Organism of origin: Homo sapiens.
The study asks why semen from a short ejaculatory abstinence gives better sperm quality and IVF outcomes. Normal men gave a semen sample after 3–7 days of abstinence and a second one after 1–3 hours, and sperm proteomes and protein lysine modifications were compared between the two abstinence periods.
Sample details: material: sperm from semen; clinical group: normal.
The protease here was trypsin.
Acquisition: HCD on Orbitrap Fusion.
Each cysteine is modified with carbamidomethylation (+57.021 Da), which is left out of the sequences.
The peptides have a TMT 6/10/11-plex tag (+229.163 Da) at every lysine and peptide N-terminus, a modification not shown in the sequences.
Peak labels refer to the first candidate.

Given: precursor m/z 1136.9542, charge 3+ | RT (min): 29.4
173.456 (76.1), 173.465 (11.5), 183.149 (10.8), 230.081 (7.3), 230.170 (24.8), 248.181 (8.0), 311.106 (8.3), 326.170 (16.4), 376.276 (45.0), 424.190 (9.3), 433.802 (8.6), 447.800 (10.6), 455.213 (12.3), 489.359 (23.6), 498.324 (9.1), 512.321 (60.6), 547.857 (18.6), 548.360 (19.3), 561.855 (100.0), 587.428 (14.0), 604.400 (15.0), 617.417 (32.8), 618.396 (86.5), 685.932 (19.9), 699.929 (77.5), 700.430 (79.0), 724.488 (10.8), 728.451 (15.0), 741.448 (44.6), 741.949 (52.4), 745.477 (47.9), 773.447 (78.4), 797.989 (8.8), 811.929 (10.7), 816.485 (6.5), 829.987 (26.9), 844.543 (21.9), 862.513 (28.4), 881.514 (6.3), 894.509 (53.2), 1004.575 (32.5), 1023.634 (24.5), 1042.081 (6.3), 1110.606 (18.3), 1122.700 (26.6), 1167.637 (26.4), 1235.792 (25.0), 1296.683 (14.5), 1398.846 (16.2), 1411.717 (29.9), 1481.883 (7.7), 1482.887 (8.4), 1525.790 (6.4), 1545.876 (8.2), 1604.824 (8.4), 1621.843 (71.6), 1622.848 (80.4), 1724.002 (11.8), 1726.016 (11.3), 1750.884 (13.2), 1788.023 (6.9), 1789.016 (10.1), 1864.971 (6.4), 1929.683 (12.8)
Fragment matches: 230.170 is tag ion | 311.106 is int. YM[+15.9949] | 326.170 is int. PID | 376.276 is y1 | 424.190 is int. IYM[+15.9949] | 447.800 is b4++ | 455.213 is int. EPID | 489.359 is y2 | 512.321 is b5++ | 561.855 is b6++ | 587.428 is b1 | 617.417 is y3 | 618.396 is b7++ | 699.929 is b8++ | 700.430 is b8++ iso1 | 724.488 is b2 | 728.451 is y4-NH3 | 745.477 is y4 | 773.447 is b9++ | 829.987 is b10++ | 844.543 is y5 | 894.509 is b11++ | 1004.575 is y6 | 1023.634 is b5 | 1122.700 is b6 | 1167.637 is y7 | 1235.792 is b7 | 1296.683 is y8 | 1398.846 is b8 | 1411.717 is y9 | 1481.883 is b9-CH4SO | 1482.887 is b9-CH4SO iso1 | 1545.876 is b9 | 1604.824 is y11-NH3 | 1621.843 is y11 | 1622.848 is y11 iso1 | 1724.002 is b11-CH4SO | 1750.884 is y12 | 1788.023 is b11 | 1789.016 is b11 iso1
Possible identities:
  KHGLEVIYM[+15.9949]IEPIDEYCVQQLK | 99%
Mods: oxidation on M9
Theoretical neutral mass: 3407.8442 Da
Error: -1.0 ppm
Intensity explained: 75%
Cleavages seen: 19 of 21
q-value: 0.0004
From protein: Heat shock protein HSP 90-alpha (HSP90AA1, P07900)
Protein positions: 513-534
Observed mass: 3407.841 Da
Order taken from the database: G3-L4, P12-I13